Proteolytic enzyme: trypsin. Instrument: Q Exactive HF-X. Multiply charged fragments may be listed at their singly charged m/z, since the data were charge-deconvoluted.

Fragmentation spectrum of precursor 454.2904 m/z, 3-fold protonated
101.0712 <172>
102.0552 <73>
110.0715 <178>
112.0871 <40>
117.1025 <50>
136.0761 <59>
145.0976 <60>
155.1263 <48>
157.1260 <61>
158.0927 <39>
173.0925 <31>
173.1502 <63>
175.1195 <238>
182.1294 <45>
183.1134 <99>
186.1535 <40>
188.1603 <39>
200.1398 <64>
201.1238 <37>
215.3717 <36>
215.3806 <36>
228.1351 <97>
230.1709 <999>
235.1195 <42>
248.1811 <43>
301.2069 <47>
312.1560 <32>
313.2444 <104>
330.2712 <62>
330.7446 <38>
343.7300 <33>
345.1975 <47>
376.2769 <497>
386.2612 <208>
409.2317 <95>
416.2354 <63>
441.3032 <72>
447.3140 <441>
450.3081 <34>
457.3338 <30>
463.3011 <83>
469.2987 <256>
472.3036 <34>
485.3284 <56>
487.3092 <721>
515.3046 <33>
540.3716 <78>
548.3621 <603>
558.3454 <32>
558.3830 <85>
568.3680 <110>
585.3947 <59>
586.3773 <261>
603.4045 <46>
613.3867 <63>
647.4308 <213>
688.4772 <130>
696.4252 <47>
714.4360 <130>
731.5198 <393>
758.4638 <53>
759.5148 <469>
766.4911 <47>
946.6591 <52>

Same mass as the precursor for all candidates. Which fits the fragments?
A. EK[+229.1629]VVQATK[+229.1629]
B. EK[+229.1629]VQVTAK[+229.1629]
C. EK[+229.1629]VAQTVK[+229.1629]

Which one? B, EK[+229.1629]VQVTAK[+229.1629]. How many b and y ions does each candidate match? 4 for A, 7 for B and 3 for C.

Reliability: almost certain, 99%
Fragment ions: 376.2769 -> y1 | 447.3140 -> y2 | 548.3621 -> y3 | 647.4308 -> y4 | 487.3092 -> b2 | 586.3773 -> b3 | 714.4360 -> b4 | 758.4638 -> y5-17 | 469.2987 -> b2-18 | 568.3680 -> b3-18 | 696.4252 -> b4-18 | 102.0552 -> a1 | 558.3830 -> a3 | 145.0976 -> internal TA-28 | 173.0925 -> internal TA | 183.1134 -> internal VT-18 | 200.1398 -> internal VQ-28 | 201.1238 -> internal VT | 228.1351 -> internal VQ | 457.3338 -> internal K[+229.1629]V | 585.3947 -> internal K[+229.1629]VQ | 101.0712 -> Imm-Q | 230.1709 -> whole tag